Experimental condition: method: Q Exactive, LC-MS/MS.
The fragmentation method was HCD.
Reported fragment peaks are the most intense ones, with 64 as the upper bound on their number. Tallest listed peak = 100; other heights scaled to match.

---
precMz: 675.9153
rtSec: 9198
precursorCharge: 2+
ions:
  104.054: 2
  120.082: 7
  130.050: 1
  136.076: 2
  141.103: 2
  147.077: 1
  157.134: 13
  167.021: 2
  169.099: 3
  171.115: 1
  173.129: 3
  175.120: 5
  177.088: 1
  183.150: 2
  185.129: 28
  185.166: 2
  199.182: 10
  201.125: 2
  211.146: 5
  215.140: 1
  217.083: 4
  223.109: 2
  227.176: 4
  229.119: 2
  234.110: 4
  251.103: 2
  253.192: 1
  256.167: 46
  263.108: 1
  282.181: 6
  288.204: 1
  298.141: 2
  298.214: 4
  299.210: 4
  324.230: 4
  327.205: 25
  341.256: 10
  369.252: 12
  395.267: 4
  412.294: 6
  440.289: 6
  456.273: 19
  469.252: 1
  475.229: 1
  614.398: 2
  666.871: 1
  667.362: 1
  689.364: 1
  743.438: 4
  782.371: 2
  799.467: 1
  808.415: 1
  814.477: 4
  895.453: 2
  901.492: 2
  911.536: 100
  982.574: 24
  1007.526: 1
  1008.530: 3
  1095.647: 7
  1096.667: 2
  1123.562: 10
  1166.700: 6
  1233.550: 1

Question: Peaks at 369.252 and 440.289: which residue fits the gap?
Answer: The residue mass of alanine (A) is 71.037, which matches the gap of 71.037.

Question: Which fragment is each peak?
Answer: 175.12 is y1 +R | 288.20 is y2 +L | 614.40 is y5 +VQV | 743.44 is y6 +E | 814.48 is y7 +A | 911.54 is y8 +P | 456.27 is y8++ | 982.57 is y9 +A | 1166.70 is y11 +AL | 185.13 is b2 +AL | 256.17 is b3 +A | 369.25 is b4 +L | 440.29 is b5 +A | 157.13 is a2 | 341.26 is a4 | 412.29 is a5 | 141.10 is AP-CO internal | 169.10 is AP internal | 201.13 is EV-CO internal | 229.12 is EV internal | 282.18 is LAP internal | 298.14 is PAE internal | 298.21 is LAL internal | 327.21 is VQV internal

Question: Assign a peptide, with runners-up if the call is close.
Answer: ALALAPAEVQVLR
Estimated confidence: 0.99

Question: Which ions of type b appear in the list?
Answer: b2, b3, b4 and b5.

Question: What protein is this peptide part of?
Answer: Metal transporter CNNM3 (CNNM3, Q8NE01), residues 158 to 170.

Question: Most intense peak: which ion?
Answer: Ion: y8. m/z: 911.536. Corresponds to the last 8 residues (PAEVQVLR), charge 1+.

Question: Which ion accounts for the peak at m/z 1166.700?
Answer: The m/z 1166.700 peak is y11, meaning the last 11 residues (ALAPAEVQVLR), charge 1+.